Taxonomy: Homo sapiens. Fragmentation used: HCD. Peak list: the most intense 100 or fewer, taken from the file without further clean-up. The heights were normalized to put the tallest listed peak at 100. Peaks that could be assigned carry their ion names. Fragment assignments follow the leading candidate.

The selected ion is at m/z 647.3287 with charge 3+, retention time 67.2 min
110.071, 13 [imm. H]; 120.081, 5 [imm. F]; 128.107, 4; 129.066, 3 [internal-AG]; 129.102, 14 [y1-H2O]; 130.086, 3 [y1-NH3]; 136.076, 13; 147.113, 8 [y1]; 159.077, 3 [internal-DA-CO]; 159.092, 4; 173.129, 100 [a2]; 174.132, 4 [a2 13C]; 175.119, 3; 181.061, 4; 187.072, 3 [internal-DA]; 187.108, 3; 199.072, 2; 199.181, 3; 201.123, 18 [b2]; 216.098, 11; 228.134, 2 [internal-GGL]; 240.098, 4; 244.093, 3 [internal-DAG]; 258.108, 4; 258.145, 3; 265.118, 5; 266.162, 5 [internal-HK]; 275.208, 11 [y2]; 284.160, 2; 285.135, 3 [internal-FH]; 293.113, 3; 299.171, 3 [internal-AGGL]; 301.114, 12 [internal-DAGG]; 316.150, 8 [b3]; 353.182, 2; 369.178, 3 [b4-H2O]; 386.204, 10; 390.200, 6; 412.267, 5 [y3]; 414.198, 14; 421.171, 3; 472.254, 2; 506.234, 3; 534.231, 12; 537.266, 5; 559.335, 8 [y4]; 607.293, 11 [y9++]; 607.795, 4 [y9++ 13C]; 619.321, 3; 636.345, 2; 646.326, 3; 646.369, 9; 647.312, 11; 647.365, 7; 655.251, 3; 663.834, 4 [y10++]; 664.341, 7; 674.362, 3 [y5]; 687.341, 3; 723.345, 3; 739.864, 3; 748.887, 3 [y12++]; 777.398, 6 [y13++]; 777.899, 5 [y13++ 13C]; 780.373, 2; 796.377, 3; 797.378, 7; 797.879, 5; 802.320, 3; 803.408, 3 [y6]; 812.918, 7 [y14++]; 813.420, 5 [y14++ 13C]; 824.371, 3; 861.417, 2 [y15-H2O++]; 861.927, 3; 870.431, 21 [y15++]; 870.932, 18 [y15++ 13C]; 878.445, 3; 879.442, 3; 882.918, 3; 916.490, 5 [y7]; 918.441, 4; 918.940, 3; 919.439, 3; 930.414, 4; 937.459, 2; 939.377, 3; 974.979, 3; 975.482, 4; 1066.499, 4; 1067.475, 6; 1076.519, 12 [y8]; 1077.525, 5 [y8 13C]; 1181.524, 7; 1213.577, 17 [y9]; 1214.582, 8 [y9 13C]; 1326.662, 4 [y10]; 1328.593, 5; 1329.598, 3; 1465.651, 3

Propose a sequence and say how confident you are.
TVDAGGLIHC[+57.0215]IEDFHKK
ID confidence: very strong

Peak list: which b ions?
b2 and b3.